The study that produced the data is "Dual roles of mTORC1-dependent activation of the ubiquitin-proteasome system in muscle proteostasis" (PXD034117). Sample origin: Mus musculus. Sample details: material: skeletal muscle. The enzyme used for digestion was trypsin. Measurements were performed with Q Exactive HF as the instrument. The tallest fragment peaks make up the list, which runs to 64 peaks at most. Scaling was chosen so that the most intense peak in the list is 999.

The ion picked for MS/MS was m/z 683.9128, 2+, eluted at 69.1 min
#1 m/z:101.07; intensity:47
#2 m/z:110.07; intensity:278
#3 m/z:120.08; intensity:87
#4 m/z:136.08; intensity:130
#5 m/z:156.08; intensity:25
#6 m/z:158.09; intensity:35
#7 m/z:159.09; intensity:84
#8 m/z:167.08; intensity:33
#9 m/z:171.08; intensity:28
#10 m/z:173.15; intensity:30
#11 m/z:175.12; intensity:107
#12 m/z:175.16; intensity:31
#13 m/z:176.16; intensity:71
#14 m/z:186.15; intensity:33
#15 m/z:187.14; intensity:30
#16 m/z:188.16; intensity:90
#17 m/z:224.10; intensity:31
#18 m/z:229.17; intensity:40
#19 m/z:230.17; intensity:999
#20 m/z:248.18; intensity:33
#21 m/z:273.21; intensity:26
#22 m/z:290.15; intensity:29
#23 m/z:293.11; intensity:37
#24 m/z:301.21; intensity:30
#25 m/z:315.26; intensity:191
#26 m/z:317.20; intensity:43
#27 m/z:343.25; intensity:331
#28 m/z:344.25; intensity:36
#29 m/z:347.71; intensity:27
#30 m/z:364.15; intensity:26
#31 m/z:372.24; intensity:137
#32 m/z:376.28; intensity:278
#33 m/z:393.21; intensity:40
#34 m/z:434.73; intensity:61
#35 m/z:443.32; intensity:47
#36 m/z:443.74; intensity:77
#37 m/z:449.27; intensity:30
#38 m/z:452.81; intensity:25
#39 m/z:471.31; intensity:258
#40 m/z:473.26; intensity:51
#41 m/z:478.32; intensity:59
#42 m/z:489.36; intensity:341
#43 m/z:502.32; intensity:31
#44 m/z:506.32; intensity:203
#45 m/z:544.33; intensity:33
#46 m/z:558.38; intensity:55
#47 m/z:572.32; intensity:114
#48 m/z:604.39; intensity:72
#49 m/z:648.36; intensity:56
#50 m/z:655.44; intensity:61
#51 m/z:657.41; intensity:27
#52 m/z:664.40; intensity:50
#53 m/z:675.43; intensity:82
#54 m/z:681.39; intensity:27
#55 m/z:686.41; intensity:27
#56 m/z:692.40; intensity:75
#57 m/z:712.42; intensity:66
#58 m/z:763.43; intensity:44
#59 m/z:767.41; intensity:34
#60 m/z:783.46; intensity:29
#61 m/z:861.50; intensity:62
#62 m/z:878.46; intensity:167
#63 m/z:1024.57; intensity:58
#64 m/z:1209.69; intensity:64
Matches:
1) (tmt)-LYWADLK(tmt) 0.99
Modified residues: a TMT 6/10/11-plex tag on the N-terminus and a TMT 6/10/11-plex tag on K7
Elemental formula: C61[13C]8H105N11[15N]2O15
Explained intensity: 56%
Cleavages seen: 6 of 6
Measured neutral mass: 1365.811 Da
Fragment ions:
136.08,immonium Y
159.09,immonium W
230.17,whole tag
315.26,a(1)+
343.25,b(1)+
376.28,y(1)+
478.32,a(2)+
489.36,y(2)+
506.32,b(2)+
604.39,y(3)+
657.41,y(4)-H2O+
664.40,a(3)+
675.43,y(4)+
692.40,b(3)+
763.43,b(4)+
861.50,y(5)+
878.46,b(5)+
1024.57,y(6)+